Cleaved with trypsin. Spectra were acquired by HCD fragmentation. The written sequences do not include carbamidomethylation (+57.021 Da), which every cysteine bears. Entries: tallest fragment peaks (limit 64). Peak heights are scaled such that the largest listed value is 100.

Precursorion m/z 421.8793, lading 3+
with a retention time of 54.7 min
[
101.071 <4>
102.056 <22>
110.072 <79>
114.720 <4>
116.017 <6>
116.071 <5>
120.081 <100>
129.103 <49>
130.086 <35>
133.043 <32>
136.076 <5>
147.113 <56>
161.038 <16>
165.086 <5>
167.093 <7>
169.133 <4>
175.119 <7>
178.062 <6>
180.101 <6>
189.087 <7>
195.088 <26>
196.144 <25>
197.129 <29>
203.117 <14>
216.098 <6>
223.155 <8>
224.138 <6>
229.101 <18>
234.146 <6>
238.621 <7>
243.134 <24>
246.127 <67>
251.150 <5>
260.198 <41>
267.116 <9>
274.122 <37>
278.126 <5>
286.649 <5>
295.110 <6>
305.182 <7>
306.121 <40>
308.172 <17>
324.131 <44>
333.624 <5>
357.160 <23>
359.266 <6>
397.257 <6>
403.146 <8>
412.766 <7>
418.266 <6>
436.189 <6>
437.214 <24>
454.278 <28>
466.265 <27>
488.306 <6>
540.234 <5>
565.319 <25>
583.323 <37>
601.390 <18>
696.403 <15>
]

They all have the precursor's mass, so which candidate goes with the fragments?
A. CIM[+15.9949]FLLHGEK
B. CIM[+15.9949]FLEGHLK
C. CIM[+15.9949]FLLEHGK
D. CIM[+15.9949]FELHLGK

Option B: CIM[+15.9949]FLEGHLK. Counting the matched b and y ions gives 5 for A, 7 for B, 4 for C and 4 for D.

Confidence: 0.99
Assigned peaks: immonium E 102.06, immonium H 110.07, immonium F 120.08, y1-H2O+ 129.10, y1-NH3+ 130.09, a1+ 133.04, y1+ 147.11, GH-CO internal 167.09, GH internal 195.09, HL-CO internal 223.16, LE internal 243.13, a2+ 246.13, HL internal 251.15, y2+ 260.20, M[+15.9949]F-CO internal 267.12, b2+ 274.12, M[+15.9949]F internal 295.11, EGH-H2O internal 306.12, GHL internal 308.17, EGH internal 324.13, b3-CH4SO+ 357.16, y3+ 397.26, b3-H2O+ 403.15, LEGH internal 437.21, y4+ 454.28, y5-H2O+ 565.32, y5+ 583.32, y6+ 696.40